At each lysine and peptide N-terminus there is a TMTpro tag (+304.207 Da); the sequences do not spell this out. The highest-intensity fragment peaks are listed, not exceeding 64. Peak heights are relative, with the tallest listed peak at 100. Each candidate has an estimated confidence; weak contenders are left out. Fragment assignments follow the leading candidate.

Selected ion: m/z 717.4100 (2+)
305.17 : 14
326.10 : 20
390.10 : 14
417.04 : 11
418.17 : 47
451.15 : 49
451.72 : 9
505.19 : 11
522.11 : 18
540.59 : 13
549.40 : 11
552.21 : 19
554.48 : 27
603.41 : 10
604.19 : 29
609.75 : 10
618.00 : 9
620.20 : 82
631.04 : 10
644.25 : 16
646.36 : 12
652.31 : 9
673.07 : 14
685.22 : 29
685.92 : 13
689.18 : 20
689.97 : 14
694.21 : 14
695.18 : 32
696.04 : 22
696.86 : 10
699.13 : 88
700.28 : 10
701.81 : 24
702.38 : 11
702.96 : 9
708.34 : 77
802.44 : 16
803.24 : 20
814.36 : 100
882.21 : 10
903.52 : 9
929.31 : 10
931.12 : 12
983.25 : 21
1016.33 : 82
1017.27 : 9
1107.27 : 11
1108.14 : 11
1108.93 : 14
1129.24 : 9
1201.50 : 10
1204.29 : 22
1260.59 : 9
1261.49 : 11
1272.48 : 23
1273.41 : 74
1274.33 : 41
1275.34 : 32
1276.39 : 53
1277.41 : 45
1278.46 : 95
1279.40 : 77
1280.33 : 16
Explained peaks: 390.10 a(1); 418.17 b(1); 451.15 y(1); 505.19 b(2); 552.21 y(2); 620.20 b(3); 708.34 parent-H2O²⁺; 814.36 y(4); 882.21 b(5); 929.31 y(5); 983.25 b(6); 1016.33 y(6); 1017.27 y(6) isotope
Interpretation: ISDVM[+31.9898]TK - 0.90
Precursor error: -2.7 ppm
Intensity explained: 32%
Bonds covered: 5 of 6
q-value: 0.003
Precursor neutral mass: 1432.805 Da
Residues the ladder does not order: V4-M5

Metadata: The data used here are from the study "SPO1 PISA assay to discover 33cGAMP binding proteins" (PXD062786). The sample derives from Bacillus phage SPO1. Experimental condition: material: phage-infected cell lysate; extract: soluble protein after heat treatment (PISA); multiplexed conditions: buffer control, 3′3′-cGAMP 200 µM, 3′3′-cGG 200 µM; heat gradient 48–58 °C. Digest: trypsin. Spectra were acquired by CID fragmentation; the instrument was Orbitrap Eclipse. Fragment tolerance: 0.5 m/z.